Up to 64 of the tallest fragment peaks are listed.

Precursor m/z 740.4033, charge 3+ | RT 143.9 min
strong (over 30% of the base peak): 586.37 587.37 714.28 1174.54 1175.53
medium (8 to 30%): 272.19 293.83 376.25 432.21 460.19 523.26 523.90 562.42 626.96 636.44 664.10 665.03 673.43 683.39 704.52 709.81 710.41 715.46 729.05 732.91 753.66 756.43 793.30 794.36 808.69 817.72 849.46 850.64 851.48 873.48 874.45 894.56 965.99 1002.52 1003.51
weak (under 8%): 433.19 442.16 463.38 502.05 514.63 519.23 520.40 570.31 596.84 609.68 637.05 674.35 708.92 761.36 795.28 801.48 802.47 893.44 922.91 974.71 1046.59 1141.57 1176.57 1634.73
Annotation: 376.25 [y1] | 586.37 [y3] | 293.83 [y3²⁺] | 714.28 [y4] | 801.48 [y5] | 523.26 [y7²⁺] | 673.43 [b4] | 873.48 [b6] | 1002.52 [b7] | 1174.54 [b9] | 636.44 [b10²⁺] | 709.81 [b11²⁺] | 753.66 [b12²⁺] | 817.72 [b13²⁺] | 922.91 [b15²⁺] | 587.37 [y3+i] | 715.46 [y4+i] | 1003.51 [b7+i]
Best candidate: [+229.1629]-NTDLSLEGDPFSQPIK[+229.1629] (firm)
Monoisotopic mass: 2218.1887 Da | Share of listed intensity explained: 45% | Bond coverage: 9 of 15 | Measured neutral mass: 2218.188 Da

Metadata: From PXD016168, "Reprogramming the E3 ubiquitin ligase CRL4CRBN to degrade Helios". Taxonomy: Homo sapiens. Peptides were generated by digestion with trypsin. For these measurements the instrument was Orbitrap Fusion Lumos and fragmentation was done by CID. MS2 resolution: low (0.5 m/z tolerance).